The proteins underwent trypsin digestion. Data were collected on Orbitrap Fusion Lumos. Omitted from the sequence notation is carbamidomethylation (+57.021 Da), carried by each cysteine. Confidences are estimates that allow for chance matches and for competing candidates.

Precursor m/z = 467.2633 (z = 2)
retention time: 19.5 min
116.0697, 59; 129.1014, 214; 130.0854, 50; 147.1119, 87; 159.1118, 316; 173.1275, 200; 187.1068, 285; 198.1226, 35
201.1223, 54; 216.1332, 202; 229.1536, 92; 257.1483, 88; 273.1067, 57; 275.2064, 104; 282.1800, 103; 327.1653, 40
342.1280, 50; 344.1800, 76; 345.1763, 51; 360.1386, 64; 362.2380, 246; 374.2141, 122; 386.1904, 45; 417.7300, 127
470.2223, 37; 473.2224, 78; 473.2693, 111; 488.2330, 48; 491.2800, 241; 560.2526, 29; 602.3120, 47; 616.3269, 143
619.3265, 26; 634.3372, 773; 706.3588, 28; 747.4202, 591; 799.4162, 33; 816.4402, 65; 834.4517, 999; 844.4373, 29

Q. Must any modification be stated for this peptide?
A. Yes - methylation on E4.

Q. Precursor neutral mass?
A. The value is 932.512 Da, the product of (m/z − 1.00728) and 2.

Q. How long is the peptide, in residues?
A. Length: 8 residues.

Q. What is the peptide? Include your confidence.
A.
1. VSIE[Methyl]ESKK (0.90)

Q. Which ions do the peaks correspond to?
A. 129.10 (y_1-H2O+) | 130.09 (y_1-NH3+) | 147.11 (y_1+) | 159.11 (a_2+) | 173.13 (internal-SI-CO) | 187.11 (b_2+) | 198.12 (internal-SK-H2O) | 201.12 (internal-SI) | 216.13 (internal-SK) | 229.15 (internal-IE[Methyl]-CO) | 257.15 (internal-IE[Methyl]) | 273.11 (internal-E[Methyl]E) | 275.21 (y_2+) | 282.18 (b_3-H2O+) | 327.17 (internal-ESK-H2O) | 342.13 (internal-E[Methyl]ES-H2O) | 344.18 (internal-SIE[Methyl]) | 345.18 (internal-ESK) | 360.14 (internal-E[Methyl]ES) | 362.24 (y_3+) | 374.21 (y_6++) | 386.19 (internal-IE[Methyl]E) | 417.73 (y_7++) | 473.22 (internal-SIE[Methyl]E) | 473.27 (y_4-H2O+) | 488.23 (internal-E[Methyl]ESK) | 491.28 (y_4+) | 616.33 (y_5-H2O+) | 634.34 (y_5+) | 747.42 (y_6+) | 816.44 (y_7-H2O+) | 834.45 (y_7+)

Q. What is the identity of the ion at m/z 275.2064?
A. Peak at m/z 275.2064, assigned y_2+: the last 2 residues (KK), charge 1+.

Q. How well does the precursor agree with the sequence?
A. Compared with the calculated m/z (467.2662), the error amounts to -6.2 ppm.